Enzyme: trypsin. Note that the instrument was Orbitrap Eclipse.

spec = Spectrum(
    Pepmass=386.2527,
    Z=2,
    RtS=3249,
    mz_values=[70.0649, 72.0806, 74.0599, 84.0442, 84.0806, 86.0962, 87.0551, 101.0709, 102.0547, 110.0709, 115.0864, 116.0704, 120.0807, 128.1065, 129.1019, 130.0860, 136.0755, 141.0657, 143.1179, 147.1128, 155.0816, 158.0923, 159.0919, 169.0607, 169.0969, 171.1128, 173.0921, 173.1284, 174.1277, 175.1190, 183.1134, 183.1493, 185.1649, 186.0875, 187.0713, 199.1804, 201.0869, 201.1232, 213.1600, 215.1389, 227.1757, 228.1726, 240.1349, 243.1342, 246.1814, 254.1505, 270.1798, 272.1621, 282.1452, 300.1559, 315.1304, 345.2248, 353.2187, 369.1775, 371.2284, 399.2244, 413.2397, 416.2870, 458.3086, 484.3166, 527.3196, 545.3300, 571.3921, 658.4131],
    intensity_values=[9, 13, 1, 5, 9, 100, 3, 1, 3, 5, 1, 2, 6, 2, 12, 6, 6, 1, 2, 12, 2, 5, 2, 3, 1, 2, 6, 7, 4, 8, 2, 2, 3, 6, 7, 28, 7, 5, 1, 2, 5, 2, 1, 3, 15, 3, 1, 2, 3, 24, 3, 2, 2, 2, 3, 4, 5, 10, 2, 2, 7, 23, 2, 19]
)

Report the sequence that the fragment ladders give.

Precursor record: m/z 386.2527 | charge 2+ | neutral mass 770.491 Da.

Stepping through the y ions from the C-terminus, beginning from water plus a proton (19.018):
y1 147.1128: +128.0950 = K
y2 246.1814: +99.0686 = V
y4 416.2870: +170.1056 = a gap that could be A + V, or G + L/I
y5 545.3300: +129.0430 = E
y6 658.4131: +113.0831 = L/I
Subtracting the last y ion from MH+: 113.09 = L/I

With a proton (1.007) as the starting point, the b ladder from the N-terminus reads:
b2 227.1757: +226.1684 = perhaps L/I + L/I
b? 413.2397: +186.0640 = a gap that could be W, or A + D, or E + G
(MH+ - H2O) less the final b ion: 340.25 = an open gap

Joining the ladders at b 413.2397 and y 416.2870: 57.02 = G
Joining the ladders at b 413.2397 and y 246.1814: 113.08 = L/I

The matching peptide is LLEGLVK; 770.490 Da is its calculated mass. The masses do not tell L from I, so that choice is not read from the ladders.

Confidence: near certain
Fragment assignments: 147.1128: y1, 246.1814: y2, 416.2870: y4, 545.3300: y5, 658.4131: y6, 227.1757: b2, 413.2397: b4, 129.1019: y1-H2O, 130.0860: y1-NH3, 228.1726: y2-H2O, 527.3196: y5-H2O, 199.1804: a2, 143.1179: int. GL-CO, 169.0607: int. EG-H2O, 171.1128: int. GL, 185.1649: int. LV-CO, 187.0713: int. EG, 213.1600: int. LV, 215.1389: int. LE-CO, 243.1342: int. LE, 270.1798: int. GLV, 282.1452: int. LEG-H2O, 300.1559: int. LEG, 399.2244: int. EGLV, 72.0806: Imm-V, 84.0442: Imm-E-H2O, 84.0806: Imm-K-NH3, 86.0962: Imm-L/I, 102.0547: Imm-E